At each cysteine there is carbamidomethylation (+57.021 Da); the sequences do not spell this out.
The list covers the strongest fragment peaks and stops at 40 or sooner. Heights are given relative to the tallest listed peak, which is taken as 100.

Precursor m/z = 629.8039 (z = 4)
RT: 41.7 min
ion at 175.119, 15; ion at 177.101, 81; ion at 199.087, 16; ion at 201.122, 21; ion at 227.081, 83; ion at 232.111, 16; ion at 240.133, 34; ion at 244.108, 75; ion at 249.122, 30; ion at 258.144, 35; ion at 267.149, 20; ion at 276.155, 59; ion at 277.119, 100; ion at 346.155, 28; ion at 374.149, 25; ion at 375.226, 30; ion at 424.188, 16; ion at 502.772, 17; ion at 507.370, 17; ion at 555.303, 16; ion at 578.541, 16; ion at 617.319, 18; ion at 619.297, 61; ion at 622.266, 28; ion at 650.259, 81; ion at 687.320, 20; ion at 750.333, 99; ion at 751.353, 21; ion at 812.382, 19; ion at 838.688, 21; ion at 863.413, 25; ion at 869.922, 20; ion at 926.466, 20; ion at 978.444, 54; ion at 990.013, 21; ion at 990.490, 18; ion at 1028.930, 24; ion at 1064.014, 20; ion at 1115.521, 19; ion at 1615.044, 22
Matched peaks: y2 276.16, y3 375.23, y5 619.30, y6 750.33, y7 863.41, y8 978.44, y9 1115.52, y14++ 812.38, y16+++ 617.32, b2 244.11, y2-H2O 258.14, b8-NH3 990.49, internal FFE 424.19
Top candidate: WGFFEILNHGISHDLMDEVEK
Confidence: very strong
Modified residues: none; Formula: C115H166N28O34S; Precursor error: +0.9 ppm; Bonds covered: 10 of 20; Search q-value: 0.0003; Observed mass: 2515.186 Da; Residues whose order the peaks leave open: W1-G2, F3-E5, N8-S12, D17-E18, E20-K21

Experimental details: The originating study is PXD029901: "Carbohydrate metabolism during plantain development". The sample material stems from Musa AAB Group. Experimental condition: material: fruit pulp; extract: phenol extraction, ammonium acetate precipitation, tryptic digest. Proteins were digested with trypsin. Which instrument? Q Exactive.